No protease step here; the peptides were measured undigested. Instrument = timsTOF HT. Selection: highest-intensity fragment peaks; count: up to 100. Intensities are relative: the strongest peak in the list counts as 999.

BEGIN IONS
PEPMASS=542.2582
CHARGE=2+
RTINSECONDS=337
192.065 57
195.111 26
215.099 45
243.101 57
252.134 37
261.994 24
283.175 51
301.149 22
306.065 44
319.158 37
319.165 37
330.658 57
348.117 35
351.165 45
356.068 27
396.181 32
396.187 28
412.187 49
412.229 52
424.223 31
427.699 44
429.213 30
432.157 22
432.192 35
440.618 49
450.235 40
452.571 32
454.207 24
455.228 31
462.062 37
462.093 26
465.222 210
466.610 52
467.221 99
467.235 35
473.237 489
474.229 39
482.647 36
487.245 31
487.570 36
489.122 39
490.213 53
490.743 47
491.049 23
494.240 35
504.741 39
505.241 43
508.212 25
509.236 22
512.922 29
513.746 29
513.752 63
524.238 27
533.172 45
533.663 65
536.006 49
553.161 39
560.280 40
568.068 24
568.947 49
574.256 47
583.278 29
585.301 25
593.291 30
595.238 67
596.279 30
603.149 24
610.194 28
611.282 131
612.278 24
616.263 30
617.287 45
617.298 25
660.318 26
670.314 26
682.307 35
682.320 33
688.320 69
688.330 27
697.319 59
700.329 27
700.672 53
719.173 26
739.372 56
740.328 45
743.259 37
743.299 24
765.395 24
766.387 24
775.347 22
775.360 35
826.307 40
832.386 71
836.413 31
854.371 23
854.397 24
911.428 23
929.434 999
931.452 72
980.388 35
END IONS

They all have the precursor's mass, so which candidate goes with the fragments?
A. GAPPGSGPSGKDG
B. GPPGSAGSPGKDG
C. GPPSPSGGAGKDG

Best fit: B

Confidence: confident, 99%
Matched peaks:
PP internal	195.111
b3	252.134
PGK internal	283.175
y3-H2O	301.149
y3	319.165
b5	396.187
y5-H2O	455.228
y11^2+	465.222
b6	467.221
y5	473.237
b12^2+	504.741
y12-NH3^2+	505.241
y12^2+	513.746
b7	524.238
b8	611.282
y7	617.287
y8-H2O	670.314
y8	688.330
y9	775.360
y10	832.386
y11-H2O	911.428
y11	929.434